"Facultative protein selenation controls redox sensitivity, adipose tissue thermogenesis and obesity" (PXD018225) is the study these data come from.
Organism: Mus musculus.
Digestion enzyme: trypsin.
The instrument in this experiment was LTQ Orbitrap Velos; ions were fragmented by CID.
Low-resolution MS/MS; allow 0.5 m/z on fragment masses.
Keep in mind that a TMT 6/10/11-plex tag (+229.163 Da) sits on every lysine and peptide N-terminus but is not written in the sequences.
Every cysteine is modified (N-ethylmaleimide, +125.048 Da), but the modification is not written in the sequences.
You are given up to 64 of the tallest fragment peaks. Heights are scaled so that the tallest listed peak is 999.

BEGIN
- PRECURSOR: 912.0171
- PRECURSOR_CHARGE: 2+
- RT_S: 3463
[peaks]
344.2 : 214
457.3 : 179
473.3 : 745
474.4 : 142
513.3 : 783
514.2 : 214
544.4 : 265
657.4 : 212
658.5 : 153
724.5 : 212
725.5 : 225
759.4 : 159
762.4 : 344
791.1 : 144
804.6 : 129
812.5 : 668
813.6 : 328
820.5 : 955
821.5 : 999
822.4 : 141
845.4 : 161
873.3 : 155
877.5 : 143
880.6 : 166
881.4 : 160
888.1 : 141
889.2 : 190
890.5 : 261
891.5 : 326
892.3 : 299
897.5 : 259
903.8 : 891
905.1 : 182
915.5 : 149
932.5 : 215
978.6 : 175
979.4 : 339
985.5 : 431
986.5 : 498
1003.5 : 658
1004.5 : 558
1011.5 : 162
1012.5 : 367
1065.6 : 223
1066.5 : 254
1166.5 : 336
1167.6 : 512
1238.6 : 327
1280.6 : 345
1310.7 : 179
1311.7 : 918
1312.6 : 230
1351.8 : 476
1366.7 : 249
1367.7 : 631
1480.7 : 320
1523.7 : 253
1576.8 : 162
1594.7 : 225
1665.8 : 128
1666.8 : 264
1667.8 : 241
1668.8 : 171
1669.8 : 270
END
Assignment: NLSLTSSAPPLPSPGR
Match confidence: 99%
Modified residues: only the fixed ones | Calculated mass: 1822.0152 Da | Cleavages seen: 9 of 15 | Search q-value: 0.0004 | Protein: WAS/WASL-interacting protein family member 1 (Wipf1, Q8K1I7)
Assignments: 344.2 b1, 457.3 b2, 513.3 y5, 514.2 y5 13C, 544.4 b3, 657.4 b4, 820.5 y8, 845.4 b6, 891.5 y9, 915.5 b7-17, 932.5 b7, 978.6 y10, 985.5 b8-18, 986.5 b8-17, 1003.5 b8, 1065.6 y11, 1166.5 y12, 1310.7 b11, 1366.7 y14